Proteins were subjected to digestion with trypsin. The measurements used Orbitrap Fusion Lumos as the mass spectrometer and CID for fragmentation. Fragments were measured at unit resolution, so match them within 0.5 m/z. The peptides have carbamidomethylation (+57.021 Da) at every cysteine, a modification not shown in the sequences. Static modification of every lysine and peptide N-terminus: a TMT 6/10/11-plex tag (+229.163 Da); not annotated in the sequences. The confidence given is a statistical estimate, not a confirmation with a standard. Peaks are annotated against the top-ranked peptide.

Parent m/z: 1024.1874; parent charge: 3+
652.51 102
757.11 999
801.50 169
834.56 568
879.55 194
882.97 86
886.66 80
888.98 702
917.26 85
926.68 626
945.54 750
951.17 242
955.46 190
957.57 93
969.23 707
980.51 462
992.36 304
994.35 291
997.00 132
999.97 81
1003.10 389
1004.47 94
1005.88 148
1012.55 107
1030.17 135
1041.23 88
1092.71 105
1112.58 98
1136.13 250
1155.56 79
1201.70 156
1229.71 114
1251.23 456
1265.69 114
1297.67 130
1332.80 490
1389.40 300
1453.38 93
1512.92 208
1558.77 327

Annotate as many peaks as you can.
1012.55 y9 | 1558.77 y15 | 652.51 b4 | 879.55 b6 +NI | 992.36 b7 +I | 1155.56 b8 +Y | 1512.92 b9 +K | 757.11 b9(2+) | 951.17 b13(2+) | 1030.17 b15(2+) +SA | 1136.13 b17(2+) +PD | 1251.23 b19(2+) +MV | 834.56 b19(3+) | 1332.80 b20(2+) +Y | 888.98 b20(3+) | 1389.40 b21(2+) +L | 926.68 b21(3+) | 945.54 b22(3+) +G | 1453.38 b23(2+) +A | 969.23 b23(3+) | 882.97 b12(2+) or b20-H2O(3+) | 994.35 y9-H2O or b14(2+)

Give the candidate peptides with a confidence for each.
YSGDNIIYKPPGHSAPDMVYLGAM(ox) (prob. 0.99)

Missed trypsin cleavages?
No missed sites.